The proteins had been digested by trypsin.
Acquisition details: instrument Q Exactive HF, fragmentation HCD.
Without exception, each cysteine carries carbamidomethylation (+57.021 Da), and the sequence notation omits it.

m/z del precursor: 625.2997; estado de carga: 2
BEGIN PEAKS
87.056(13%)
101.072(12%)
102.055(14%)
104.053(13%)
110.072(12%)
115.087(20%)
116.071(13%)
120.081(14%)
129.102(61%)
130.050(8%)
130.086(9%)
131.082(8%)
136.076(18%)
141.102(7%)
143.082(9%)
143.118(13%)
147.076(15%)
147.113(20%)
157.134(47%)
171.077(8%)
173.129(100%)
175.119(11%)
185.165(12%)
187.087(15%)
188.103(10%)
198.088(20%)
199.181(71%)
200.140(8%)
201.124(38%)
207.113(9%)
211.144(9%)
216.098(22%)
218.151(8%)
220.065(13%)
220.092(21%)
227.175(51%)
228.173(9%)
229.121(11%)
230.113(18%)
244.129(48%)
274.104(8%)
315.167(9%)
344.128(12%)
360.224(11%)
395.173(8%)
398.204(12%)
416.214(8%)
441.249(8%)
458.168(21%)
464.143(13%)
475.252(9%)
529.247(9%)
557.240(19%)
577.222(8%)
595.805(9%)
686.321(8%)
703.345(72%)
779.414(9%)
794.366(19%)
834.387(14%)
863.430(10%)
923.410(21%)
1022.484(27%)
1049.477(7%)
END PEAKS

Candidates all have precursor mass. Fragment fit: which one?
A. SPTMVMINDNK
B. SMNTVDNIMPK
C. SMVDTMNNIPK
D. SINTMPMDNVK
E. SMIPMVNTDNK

Answer: D
b and y ions with a match: 1 for A, 1 for B, 1 for C, 9 for D and 1 for E.

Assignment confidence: 0.99
Assignments: 87.056: imm N | 104.053: imm M | 129.102: y1-H2O | 130.086: y1-NH3 | 147.113: y1 | 173.129: a2 | 201.124: b2 | 315.167: b3 | 344.128: internal-PMD | 360.224: y3 | 398.204: b4-H2O | 416.214: b4 | 458.168: internal-PMDN | 475.252: y4 | 529.247: b5-H2O | 557.240: internal-PMDNV | 686.321: y6-NH3 | 703.345: y6 | 834.387: y7 | 1049.477: y9